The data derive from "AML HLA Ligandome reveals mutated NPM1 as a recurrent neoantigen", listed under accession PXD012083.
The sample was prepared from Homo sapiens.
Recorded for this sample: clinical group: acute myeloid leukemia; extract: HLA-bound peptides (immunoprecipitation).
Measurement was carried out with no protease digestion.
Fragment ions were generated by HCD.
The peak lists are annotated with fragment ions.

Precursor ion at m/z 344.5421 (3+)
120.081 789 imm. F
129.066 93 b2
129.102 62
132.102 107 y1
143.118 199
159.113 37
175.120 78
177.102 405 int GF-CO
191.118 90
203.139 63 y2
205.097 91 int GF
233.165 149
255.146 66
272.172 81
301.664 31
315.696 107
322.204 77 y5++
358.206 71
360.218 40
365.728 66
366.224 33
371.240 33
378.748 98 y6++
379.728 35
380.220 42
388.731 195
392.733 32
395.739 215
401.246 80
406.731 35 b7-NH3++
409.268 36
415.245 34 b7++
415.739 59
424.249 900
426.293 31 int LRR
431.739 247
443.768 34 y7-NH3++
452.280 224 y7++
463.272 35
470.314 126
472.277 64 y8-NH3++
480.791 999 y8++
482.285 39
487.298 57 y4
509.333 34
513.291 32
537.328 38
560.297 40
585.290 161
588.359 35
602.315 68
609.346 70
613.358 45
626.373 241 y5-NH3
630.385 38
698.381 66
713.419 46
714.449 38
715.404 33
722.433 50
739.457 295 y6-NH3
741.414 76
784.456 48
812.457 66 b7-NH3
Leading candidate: AGFLRRQAL
Probability: 0.99
Alternatives: none
Molecular formula: C46H78N16O11; Precursor error: +0.8 ppm; Matched intensity: 48%; Backbone bonds with an ion: 7 of 8; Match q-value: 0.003; Protein's organism: Homo sapiens; Measured neutral mass: 1030.604 Da; Order not shown by the fragments: R6-Q7